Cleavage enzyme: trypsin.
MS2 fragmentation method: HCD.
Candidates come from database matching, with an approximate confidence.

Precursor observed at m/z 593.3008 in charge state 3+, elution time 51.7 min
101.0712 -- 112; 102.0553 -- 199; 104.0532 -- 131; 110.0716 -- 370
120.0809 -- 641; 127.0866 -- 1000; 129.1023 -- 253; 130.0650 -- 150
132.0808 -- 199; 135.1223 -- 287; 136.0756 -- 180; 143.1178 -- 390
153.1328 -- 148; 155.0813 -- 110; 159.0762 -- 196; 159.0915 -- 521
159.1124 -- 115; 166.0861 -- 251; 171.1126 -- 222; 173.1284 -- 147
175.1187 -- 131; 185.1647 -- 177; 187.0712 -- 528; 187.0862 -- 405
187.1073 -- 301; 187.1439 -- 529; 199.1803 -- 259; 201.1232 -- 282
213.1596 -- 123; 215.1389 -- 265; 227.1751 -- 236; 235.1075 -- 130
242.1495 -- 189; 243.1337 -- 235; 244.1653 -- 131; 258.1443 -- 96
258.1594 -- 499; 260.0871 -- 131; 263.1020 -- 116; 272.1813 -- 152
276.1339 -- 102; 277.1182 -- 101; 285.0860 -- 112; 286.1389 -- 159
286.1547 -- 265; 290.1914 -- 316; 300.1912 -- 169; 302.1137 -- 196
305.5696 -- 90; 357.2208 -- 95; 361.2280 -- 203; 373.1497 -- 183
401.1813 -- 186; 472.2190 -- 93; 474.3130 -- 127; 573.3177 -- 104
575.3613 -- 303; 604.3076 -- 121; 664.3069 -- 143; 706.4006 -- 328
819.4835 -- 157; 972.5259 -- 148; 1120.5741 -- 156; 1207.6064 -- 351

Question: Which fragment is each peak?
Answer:
- 102.06: E immonium
- 104.05: M immonium
- 110.07: H immonium
- 135.12: y1-H2O
- 153.13: y1
- 159.09: W immonium
- 258.14: int(AVS)
- 258.16: a2
- 260.09: int(SGD)
- 272.18: y2-H2O
- 286.14: int(DAV)
- 286.15: b2
- 290.19: y2
- 361.23: y3
- 373.15: int(WDA)
- 401.18: b3
- 472.22: b4
- 474.31: y4
- 575.36: y5
- 604.31: y11++
- 706.40: y6
- 819.48: y7
- 1120.57: y10
- 1207.61: y11

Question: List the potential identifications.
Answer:
1. VWDAVSGDELMTLAHK(+6.02) (confidence 99%)

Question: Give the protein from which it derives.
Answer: Serine-threonine kinase receptor-associated protein (Strap, Q9Z1Z2), residues 85 to 100.